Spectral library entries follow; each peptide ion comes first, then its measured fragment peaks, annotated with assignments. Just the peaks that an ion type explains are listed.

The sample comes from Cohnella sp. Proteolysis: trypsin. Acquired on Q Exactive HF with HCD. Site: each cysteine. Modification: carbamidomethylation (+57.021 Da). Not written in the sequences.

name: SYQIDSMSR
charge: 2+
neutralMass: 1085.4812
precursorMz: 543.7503
productMz: [223.108, 708.336, 836.394, 595.251, 101.071, 175.119, 480.224, 251.103, 409.694]
abundance: [100, 57, 54, 50, 45, 40, 31, 23, 22]
ann: ["a2+", "y6+", "y7+", "y5+", "Imm-Q", "y1+", "y4+", "b2+", "y7-H2O++"]
Certainty: near certain

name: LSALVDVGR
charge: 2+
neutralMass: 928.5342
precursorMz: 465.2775
productMz: [545.305, 729.425, 816.460, 254.150, 446.236, 173.129, 658.388, 331.209, 201.124, 183.113, 175.119, 272.161]
abundance: [100, 97, 75, 65, 63, 62, 60, 56, 47, 41, 41, 41]
ann: ["y5+", "y7+", "y8+", "b3-H2O+", "y4+", "a2+", "y6+", "y3+", "b2+", "b2-H2O+", "y1+", "b3+"]
Certainty: near certain

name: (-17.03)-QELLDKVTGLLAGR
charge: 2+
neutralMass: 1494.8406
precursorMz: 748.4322
productMz: [687.414, 786.486, 586.373, 739.428, 354.168, 1029.590, 244.131, 326.171, 458.295, 457.794, 809.446, 416.267]
abundance: [100, 61, 37, 36, 27, 26, 25, 21, 21, 20, 17, 16]
ann: ["y7+", "y8+", "y6+", "precursor-H2O++", "b3+", "y10+", "int(DK)", "a3+", "y9++ 13C", "y9++", "b7+", "y4+"]
Certainty: near certain

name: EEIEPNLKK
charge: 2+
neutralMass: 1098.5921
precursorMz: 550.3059
productMz: [599.389, 129.103, 102.056, 147.113, 259.093, 541.295, 841.523, 130.087, 354.166, 541.784, 728.438, 231.098, 241.082, 453.283, 710.421]
abundance: [100, 53, 47, 45, 40, 37, 33, 31, 28, 26, 26, 23, 15, 14, 13]
ann: ["y5+", "y1-H2O+", "a1+", "y1+", "b2+", "precursor-H2O++", "y7+", "y1-NH3+", "b3-H2O+", "precursor-NH3++", "y6+", "a2+", "b2-H2O+", "int(PNLK)", "y6-H2O+"]
Certainty: near certain

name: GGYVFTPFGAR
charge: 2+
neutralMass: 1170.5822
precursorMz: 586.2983
productMz: [795.415, 136.076, 278.114, 547.299, 648.347, 894.480, 349.187, 235.144, 377.182, 777.403, 120.081, 175.119, 250.118, 530.273, 219.150, 263.139, 247.144, 274.152, 389.205, 438.740, 450.245, 303.177, 577.293]
abundance: [100, 93, 65, 49, 41, 21, 17, 10, 9, 9, 8, 6, 4, 4, 4, 3, 3, 3, 3, 3, 3, 2, 2]
ann: ["y7+", "Imm-Y", "b3+", "y5+", "y6+", "y8+", "a4+", "int(YV-CO)", "b4+", "y7-H2O+", "Imm-F", "y1+", "a3+", "y5-NH3+", "int(VF-CO)", "int(YV)", "int(VF)", "y5++", "y7-H2O++", "y8-H2O++", "y4+", "y3+", "precursor-H2O++"]
Certainty: near certain

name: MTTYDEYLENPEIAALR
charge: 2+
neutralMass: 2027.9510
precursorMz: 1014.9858
productMz: [1012.543, 769.458, 1125.626, 883.500, 1288.692, 430.277, 1532.766, 316.133, 1417.738, 380.145, 359.240, 175.120, 408.140, 481.195, 612.235, 543.362, 233.096, 136.076, 215.086, 288.205, 237.124, 265.120, 509.192, 994.531]
abundance: [100, 99, 84, 74, 67, 39, 38, 32, 25, 20, 19, 17, 16, 13, 12, 12, 12, 11, 10, 9, 8, 8, 7, 7]
ann: ["y9+", "y7+", "y10+", "y8+", "y11+", "y4+", "y13+", "b3-H2O+", "y12+", "int(TYD)", "y3+", "y1+", "int(YDE)", "int(TTYD)", "b5+", "y5+", "b2+", "Imm-Y", "b2-H2O+", "y2+", "int(TY-CO)", "int(TY)", "int(TYDE)", "y9-H2O+"]
Certainty: near certain